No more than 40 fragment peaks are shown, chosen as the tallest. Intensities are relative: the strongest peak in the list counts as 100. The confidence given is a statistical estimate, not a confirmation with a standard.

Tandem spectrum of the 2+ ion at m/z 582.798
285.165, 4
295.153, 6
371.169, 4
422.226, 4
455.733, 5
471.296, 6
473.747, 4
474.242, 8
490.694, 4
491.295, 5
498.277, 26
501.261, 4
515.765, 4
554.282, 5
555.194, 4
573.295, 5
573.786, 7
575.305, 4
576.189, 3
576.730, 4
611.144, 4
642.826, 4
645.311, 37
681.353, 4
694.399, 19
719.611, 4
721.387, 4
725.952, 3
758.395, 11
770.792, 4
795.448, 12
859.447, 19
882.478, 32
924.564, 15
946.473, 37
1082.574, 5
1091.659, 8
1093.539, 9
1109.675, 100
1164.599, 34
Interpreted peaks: 498.277 (y4); 645.311 (y5 +M[Oxidation]); 758.395 (y6 +I); 859.447 (y7 +T); 946.473 (y8 +S); 473.747 (y8++); 1093.539 (y9 +F); 295.153 (y2-NH3); 694.399 (y6-CH4SO); 795.448 (y7-CH4SO); 882.478 (y8-CH4SO); 573.786 (p-H2O++)
ID: AFSTIM[Oxidation]SVHR (confidence 99%)
Modified residues: oxidation on M6 | Calculated monoisotopic mass: 1163.5757 Da | Bonds covered: 6 of 9 | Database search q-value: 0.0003 | From protein: ATP synthase peripheral stalk subunit OSCP, mitochondrial (Atp5po, Q9DB20) | Organism: Mus musculus | Order not fixed by the main ion series: S7-R10

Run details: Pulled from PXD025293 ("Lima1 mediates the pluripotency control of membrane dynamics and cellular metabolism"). The sample was taken from Mus musculus. Conditions of this sample: treatment: proximity-dependent biotinylation of Lima1 interactors; extract: anti-biotin antibody enrichment of biotinylated peptides. Cleavage enzyme: trypsin. Tandem mass spectra were obtained on timsTOF Pro. Fragment m/z values are singly charged equivalents where a charge could be assigned, and as recorded otherwise.